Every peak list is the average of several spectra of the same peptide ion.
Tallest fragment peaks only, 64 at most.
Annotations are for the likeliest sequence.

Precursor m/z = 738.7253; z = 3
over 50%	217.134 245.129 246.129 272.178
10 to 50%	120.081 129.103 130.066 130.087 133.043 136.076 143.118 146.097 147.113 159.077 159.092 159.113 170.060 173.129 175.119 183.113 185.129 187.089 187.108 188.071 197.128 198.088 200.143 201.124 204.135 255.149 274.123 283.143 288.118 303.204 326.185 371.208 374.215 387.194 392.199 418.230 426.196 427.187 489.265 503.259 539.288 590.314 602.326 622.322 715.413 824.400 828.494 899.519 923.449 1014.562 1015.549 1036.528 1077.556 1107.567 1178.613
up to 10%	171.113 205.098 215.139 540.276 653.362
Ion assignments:
y1	175.119
y4	374.215
y5	503.259
y6	602.326
y7	715.413
y8	828.494
y10	1014.562
b2	159.077
b3	288.118
b6-H2O	539.288
y10 isotope	1015.549
Candidates, best first: {"TGEVIGATQLTEGELIVEAGAR": 0.90}
Calculated mass: 2213.1539 Da; Matched intensity: 17%; Bonds covered: 9 of 21; Order taken from the database: T1-G2, V4-E12, G13-E14, A19-A21

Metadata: In terms of species, the sample is from Escherichia coli. The technique used to fragment the peptides was HCD.